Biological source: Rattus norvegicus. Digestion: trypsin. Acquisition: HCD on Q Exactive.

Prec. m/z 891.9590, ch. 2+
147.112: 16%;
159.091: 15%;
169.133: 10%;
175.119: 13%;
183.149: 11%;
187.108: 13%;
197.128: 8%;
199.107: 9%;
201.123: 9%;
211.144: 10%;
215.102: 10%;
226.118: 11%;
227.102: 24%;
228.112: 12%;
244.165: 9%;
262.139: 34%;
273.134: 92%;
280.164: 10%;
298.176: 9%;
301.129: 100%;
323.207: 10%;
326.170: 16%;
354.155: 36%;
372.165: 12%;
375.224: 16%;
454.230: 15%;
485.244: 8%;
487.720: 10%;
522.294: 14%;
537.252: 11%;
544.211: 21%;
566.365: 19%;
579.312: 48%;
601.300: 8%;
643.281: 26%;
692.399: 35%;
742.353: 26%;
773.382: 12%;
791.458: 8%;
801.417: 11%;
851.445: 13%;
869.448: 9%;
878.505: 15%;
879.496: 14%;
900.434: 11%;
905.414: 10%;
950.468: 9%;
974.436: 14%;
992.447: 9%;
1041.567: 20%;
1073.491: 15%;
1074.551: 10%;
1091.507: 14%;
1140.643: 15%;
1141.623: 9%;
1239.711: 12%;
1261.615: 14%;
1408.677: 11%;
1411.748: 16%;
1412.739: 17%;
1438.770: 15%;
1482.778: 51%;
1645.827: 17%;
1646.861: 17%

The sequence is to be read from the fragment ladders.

The precursor is at m/z 891.9590, its charge is 2+, and its neutral mass is 1781.903 Da.

Series: y; read from: C-terminus; start: water plus a proton (19.018):
y1 147.112: +128.094 = K
y2 262.139: +115.027 = D
y3 375.224: +113.085 = L/I
y4 522.294: +147.070 = F
y5 579.312: +57.018 = G
y6 692.399: +113.087 = L/I
y7 791.458: +99.059 = V
y8 878.505: +87.047 = S
y9 1041.567: +163.062 = Y
y10 1140.643: +99.076 = V
y11 1239.711: +99.068 = V
y13 1411.748: +172.037 = a gap that may be D + G (this step gives no order)
y14 1482.778: +71.030 = A
y15 1645.827: +163.049 = Y
From the final y ion to the full peptide (MH+): 137.08 = H

b ladder (N-terminus first), start = proton (1.007):
b2 301.129: +300.122 = a gap that may be H + Y, or N + W (this step gives no order)
b3 372.165: +71.036 = A
b5 544.211: +172.046 = a gap that may be D + G (this step gives no order)
b6 643.281: +99.070 = V
b7 742.353: +99.072 = V
b8 905.414: +163.061 = Y
b9 992.447: +87.033 = S
b10 1091.507: +99.060 = V
b12 1261.615: +170.108 = a gap that may be A + V, or G + L/I (this step gives no order)
b13 1408.677: +147.062 = F
Between the last b ion and the whole peptide (MH+ - H2O): 356.22 = a stretch of undetermined residues

Reading, N- to C-terminus: HYA[172.046 Da]VVYSVLGFLDK (unresolved stretches are given as masses). L = Leu or Ile.

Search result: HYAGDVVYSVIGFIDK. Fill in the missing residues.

- GD: calculated 172.048, observed 172.046
Calculated mass 1781.899 Da; observed 1781.903 Da.

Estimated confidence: 0.99
Explained peaks: 301.129 [b2] | 273.134 [a2] | 1482.778 [y14] | 579.312 [y5] | 354.155 [b3-H2O] | 692.399 [y6] | 262.139 [y2] | 742.353 [b7] | 643.281 [b6] | 544.211 [b5] | 1041.567 [y9] | 1645.827 [y15] | 1412.739 [y13 13C] | 1411.748 [y13] | 375.224 [y3] | 147.112 [y1] | 878.505 [y8] | 1140.643 [y10] | 1073.491 [b10-H2O] | 1091.507 [b10] | 1261.615 [b12] | 522.294 [y4] | 974.436 [b9-H2O] | 187.108 [internal SV] | 372.165 [b3] | 1239.711 [y11] | 537.252 [b10-H2O++] | 1408.677 [b13] | 487.720 [b9-H2O++] | 905.414 [b8] | 215.102 [internal DV] | 992.447 [b9] | 791.458 [y7]